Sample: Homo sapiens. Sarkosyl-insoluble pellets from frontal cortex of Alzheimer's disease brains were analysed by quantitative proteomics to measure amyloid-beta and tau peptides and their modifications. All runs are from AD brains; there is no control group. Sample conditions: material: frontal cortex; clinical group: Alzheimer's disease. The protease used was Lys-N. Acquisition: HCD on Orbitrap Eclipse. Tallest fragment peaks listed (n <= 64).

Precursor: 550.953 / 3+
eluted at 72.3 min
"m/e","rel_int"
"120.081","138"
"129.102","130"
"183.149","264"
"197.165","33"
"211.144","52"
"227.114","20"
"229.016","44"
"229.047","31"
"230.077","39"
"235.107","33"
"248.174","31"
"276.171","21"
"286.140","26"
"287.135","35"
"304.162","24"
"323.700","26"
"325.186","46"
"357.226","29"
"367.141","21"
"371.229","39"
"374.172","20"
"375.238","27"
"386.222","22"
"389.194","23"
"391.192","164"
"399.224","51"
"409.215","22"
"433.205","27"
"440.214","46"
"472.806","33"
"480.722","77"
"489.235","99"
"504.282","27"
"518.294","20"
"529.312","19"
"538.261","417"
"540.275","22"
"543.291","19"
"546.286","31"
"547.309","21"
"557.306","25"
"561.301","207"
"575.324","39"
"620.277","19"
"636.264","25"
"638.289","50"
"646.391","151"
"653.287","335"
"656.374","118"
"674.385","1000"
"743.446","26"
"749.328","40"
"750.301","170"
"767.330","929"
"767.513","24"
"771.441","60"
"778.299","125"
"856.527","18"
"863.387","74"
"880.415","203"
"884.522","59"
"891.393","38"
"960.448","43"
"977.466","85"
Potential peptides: {"KFVEGLPINDFSRE": "99%"}
Modifications: none; Formula: C75H115N19O23; Theoretical neutral mass: 1649.8413 Da; Cleavages seen: 11 of 13; Taxon: Homo sapiens
Fragment matches:
  304.162 y2
  391.192 y3
  538.261 y4
  653.287 y5
  767.330 y6
  880.415 y7
  977.466 y8
  489.235 y8 2+
  276.171 b2
  375.238 b3
  504.282 b4
  561.301 b5
  674.385 b6
  771.441 b7
  386.222 b7 2+
  884.522 b8
  287.135 y2-NH3
  636.264 y5-NH3
  750.301 y6-NH3
  863.387 y7-NH3
  960.448 y8-NH3
  480.722 y8-NH3 2+
  357.226 b3-H2O
  543.291 b5-H2O
  656.374 b6-H2O
  248.174 a2
  646.391 a6
  743.446 a7
  856.527 a8
  183.149 int. LP-CO
  211.144 int. LP
  230.077 int. ND
  235.107 int. FS
  286.140 int. VEG
  325.186 int. PIN
  399.224 int. VEGL
  433.205 int. FVEG
  440.214 int. PIND
  120.081 imm(F)